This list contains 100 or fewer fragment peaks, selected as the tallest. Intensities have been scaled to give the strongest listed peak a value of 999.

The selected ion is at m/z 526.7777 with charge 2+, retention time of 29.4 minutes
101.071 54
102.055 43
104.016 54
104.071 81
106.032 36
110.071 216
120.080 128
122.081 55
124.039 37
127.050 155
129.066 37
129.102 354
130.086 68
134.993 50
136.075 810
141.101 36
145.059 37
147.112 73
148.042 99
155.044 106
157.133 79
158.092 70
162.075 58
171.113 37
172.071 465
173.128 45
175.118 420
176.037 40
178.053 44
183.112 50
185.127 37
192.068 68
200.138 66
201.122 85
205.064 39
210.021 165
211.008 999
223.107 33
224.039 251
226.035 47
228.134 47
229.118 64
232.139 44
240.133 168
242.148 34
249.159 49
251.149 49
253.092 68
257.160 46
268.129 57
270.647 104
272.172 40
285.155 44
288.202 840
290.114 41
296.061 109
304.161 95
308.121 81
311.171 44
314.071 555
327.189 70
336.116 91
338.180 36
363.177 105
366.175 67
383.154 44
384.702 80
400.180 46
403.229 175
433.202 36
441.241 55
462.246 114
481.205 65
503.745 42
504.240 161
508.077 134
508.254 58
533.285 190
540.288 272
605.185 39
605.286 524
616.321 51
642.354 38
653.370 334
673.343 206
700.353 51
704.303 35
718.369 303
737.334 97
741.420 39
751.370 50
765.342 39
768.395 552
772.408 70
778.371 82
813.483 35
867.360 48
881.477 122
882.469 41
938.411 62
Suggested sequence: GNIDLHDLR [very strong]
Chemical formula: C44H73N15O15
Theoretical neutral mass: 1051.5411 Da
Precursor mass error: -0.2 ppm
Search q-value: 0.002
Order not shown by the fragments: G1-N2
Ion assignments:
imm. H 110.07
b2-17 155.04
y1-17 158.09
b2 172.07
y1 175.12
a3 257.16
b3-17 268.13
y4^2+ 270.65
b3 285.16
y2 288.20
y5^2+ 327.19
internal-DLH 366.18
b4-17 383.15
y6^2+ 384.70
b4 400.18
y3 403.23
y7^2+ 441.24
internal-DLHD 481.21
y4 540.29
y5 653.37
y6-17 751.37
b7 765.34
y6 768.40
y7 881.48

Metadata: The digest was prepared with trypsin. The instrument in this experiment was Q Exactive HF.